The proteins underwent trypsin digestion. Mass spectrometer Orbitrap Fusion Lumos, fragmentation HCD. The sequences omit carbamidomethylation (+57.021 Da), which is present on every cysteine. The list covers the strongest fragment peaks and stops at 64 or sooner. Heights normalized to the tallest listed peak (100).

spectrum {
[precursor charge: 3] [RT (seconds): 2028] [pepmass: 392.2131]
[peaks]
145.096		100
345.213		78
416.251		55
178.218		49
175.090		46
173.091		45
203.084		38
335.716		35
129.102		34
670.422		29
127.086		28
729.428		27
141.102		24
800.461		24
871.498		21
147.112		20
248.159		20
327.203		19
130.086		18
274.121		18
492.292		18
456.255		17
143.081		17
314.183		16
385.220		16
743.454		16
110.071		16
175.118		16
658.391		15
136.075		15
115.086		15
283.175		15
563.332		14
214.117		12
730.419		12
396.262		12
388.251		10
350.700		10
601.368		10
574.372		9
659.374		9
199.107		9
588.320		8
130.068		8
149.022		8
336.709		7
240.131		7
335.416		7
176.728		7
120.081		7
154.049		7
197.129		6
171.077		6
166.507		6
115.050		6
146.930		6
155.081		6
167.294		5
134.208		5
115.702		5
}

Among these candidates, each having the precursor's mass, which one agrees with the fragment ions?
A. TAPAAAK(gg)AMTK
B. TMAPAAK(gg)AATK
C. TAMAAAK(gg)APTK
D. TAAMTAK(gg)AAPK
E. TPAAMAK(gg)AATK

C, i.e. TAMAAAK(gg)APTK. For the b and y ions, the match counts are 3 for A, 3 for B, 9 for C, 3 for D and 3 for E.

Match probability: 99%
Interpreted peaks: y1-H2O 129.102 | y1-NH3 130.086 | a2 145.096 | y1 147.112 | b2-H2O 155.081 | b2 173.091 | int. AAA 214.117 | y2 248.159 | int. AMA 274.121 | y3-H2O 327.203 | y3 345.213 | int. AAK(gg) 385.220 | y4 416.251 | int. AAAK(gg) 456.255 | y5 658.391 | y6 729.428 | y7 800.461 | y8 871.498